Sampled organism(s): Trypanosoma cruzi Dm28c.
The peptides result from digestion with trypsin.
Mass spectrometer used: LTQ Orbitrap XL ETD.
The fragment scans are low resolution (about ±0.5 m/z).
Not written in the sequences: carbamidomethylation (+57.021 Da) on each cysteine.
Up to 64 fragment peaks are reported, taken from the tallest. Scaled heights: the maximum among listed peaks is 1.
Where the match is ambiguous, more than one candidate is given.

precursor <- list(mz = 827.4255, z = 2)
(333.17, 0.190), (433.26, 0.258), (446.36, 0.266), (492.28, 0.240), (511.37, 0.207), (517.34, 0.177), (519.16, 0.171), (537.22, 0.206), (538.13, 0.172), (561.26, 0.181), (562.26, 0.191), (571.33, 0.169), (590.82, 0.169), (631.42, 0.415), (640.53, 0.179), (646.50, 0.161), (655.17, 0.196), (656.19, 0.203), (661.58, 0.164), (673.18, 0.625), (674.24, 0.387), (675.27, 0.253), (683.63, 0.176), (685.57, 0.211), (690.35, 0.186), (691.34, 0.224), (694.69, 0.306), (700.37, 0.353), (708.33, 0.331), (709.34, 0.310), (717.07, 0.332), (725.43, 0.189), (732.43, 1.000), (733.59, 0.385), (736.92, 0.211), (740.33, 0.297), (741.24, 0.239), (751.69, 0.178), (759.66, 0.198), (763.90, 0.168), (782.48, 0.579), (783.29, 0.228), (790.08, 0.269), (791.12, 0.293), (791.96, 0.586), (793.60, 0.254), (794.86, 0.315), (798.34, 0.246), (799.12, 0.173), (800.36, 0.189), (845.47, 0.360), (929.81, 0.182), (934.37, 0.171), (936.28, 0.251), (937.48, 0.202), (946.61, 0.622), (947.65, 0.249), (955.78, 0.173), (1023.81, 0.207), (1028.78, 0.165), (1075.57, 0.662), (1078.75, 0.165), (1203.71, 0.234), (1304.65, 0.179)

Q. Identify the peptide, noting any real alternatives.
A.
1. TFTTQETITNALSAR: 0.99

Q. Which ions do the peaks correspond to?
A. {"333.17": "y3", "433.26": "b4-H2O", "446.36": "y4", "517.34": "y5", "561.26": "b5-H2O", "562.26": "b5-NH3", "631.42": "y6", "690.35": "b6-H2O", "691.34": "b6-NH3", "708.33": "b6", "732.43": "y7", "733.59": "y7 iso1", "845.47": "y8", "946.61": "y9", "947.65": "y9 iso1", "1075.57": "y10", "1203.71": "y11", "1304.65": "y12 or b12-NH3"}

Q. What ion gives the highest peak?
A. That's y7 at m/z 732.43, in other words the last 7 residues (TNALSAR), charge 1+.